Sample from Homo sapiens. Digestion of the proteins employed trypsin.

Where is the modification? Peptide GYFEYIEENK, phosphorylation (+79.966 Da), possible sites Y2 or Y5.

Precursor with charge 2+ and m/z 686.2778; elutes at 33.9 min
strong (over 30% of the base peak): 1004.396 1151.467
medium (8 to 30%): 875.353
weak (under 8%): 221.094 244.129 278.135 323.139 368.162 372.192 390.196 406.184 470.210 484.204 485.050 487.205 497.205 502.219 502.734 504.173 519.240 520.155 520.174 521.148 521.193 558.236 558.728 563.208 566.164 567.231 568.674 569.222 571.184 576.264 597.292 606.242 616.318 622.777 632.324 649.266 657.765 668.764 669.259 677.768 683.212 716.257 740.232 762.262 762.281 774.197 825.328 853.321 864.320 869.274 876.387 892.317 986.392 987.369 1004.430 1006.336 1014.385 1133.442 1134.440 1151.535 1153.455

The answer is Y5, corresponding to GYFEY[Phospho]IEENK. Fits Y5, not Y2: y6 at 875.353, y7 at 1004.396 and y8 at 1151.467.

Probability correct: 99%
Peak identities: {"b2": 221.094, "y2-NH3": 244.129, "b3": 368.162, "y3-H2O": 372.192, "y3": 390.196, "b4": 497.205, "y4-NH3": 502.219, "y4": 519.240, "y8-H2O^2": 567.231, "y5": 632.324, "y9-NH3^2": 649.266, "y9^2": 657.765, "parent-NH3^2": 677.768, "int. YFEY[Phospho]": 683.212, "b5": 740.232, "b6": 853.321, "y6": 875.353, "y7-H2O": 986.392, "y7-NH3": 987.369, "y7": 1004.396, "y8-H2O": 1133.442, "y8-NH3": 1134.440, "y8": 1151.467}